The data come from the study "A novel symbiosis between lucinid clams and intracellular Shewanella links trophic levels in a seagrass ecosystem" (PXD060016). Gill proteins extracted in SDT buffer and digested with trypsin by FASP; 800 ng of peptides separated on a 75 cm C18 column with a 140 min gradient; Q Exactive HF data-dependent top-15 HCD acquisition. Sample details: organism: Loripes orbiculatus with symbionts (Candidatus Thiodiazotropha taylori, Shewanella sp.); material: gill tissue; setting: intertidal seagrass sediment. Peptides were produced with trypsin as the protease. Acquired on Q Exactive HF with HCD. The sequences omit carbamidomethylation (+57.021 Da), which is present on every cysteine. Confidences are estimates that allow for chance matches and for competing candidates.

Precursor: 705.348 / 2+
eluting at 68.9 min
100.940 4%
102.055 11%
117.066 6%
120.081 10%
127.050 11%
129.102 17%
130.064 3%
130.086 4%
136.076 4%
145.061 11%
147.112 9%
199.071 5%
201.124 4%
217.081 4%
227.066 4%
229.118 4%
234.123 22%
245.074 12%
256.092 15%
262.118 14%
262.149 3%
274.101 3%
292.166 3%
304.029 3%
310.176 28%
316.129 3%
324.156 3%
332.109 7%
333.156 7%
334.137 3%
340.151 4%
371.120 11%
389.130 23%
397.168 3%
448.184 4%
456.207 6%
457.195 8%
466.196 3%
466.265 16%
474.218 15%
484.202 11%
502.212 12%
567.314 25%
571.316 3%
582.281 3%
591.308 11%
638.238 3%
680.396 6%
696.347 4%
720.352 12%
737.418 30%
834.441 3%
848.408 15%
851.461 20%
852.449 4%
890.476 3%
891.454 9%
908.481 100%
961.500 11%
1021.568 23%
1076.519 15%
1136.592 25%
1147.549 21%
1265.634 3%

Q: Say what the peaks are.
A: immonium E = 102.055, a2 = 117.066, b2-H2O = 127.050, y1-H2O = 129.102, y1-NH3 = 130.086, immonium Y = 136.076, b2 = 145.061, y1 = 147.112, SE-H2O internal = 199.071, DL-CO internal = 201.124, SE internal = 217.081, ED-H2O internal = 227.066, DL internal = 229.118, ED internal = 245.074, b3-H2O = 256.092, b3 = 274.101, y2-H2O = 292.166, y2 = 310.176, SED internal = 332.109, b4-H2O = 371.120, b4 = 389.130, y4 = 466.265, a5 = 474.218, b5-H2O = 484.202, b5 = 502.212, y5 = 567.314, y6 = 680.396, parent-H2O^2 = 696.347, y7 = 737.418, y8-NH3 = 834.441, y8 = 851.461, y9-H2O = 890.476, y9-NH3 = 891.454, y9 = 908.481, y10 = 1021.568, y11 = 1136.592, y12 = 1265.634

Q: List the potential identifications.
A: GSEDLGNGLTGVYK, probability 99%